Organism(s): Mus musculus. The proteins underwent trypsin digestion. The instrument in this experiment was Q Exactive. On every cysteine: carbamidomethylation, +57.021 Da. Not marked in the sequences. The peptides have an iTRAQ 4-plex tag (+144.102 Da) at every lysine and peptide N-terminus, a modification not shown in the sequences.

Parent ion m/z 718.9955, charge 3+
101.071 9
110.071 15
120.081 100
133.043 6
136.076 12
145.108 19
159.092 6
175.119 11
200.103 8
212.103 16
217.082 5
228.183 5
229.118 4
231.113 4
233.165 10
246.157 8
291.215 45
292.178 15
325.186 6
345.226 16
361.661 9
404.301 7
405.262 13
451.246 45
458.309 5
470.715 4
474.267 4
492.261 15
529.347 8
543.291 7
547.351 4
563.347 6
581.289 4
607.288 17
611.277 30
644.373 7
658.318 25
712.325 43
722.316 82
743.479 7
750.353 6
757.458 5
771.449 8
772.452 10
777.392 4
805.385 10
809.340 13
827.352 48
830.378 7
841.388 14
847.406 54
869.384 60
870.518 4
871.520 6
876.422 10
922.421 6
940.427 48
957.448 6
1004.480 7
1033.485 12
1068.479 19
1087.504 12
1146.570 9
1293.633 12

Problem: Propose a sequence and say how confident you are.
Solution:
1) TVM[Oxidation]DDFAQFLDTCCK [very strong, 99%]

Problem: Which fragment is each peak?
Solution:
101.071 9 Imm-Q
110.071 15 none
120.081 100 Imm-F
133.043 6 Imm-C(cam)
136.076 12 none
145.108 19 cleaved tag
159.092 6 none
175.119 11 none
200.103 8 internal AQ
212.103 16 none
217.082 5 internal DT
228.183 5 none
229.118 4 internal LD
231.113 4 none
233.165 10 none
246.157 8 b1
291.215 45 y1
292.178 15 none
325.186 6 none
345.226 16 b2
361.661 9 none
404.301 7 none
405.262 13 none
451.246 45 y2
458.309 5 none
470.715 4 none
474.267 4 none
492.261 15 b3
529.347 8 none
543.291 7 b4-CH4SO
547.351 4 none
563.347 6 none
581.289 4 none
607.288 17 b4
611.277 30 y3
644.373 7 none
658.318 25 b5-CH4SO
712.325 43 y4
722.316 82 b5
743.479 7 none
750.353 6 none
757.458 5 none
771.449 8 none
772.452 10 none
777.392 4 none
805.385 10 b6-CH4SO
809.340 13 y5-H2O
827.352 48 y5
830.378 7 none
841.388 14 a6
847.406 54 none
869.384 60 b6
870.518 4 none
871.520 6 none
876.422 10 b7-CH4SO
922.421 6 none
940.427 48 b7
957.448 6 none
1004.480 7 b8-CH4SO
1033.485 12 none
1068.479 19 b8
1087.504 12 y7
1146.570 9 none
1293.633 12 none

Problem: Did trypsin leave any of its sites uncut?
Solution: None were missed.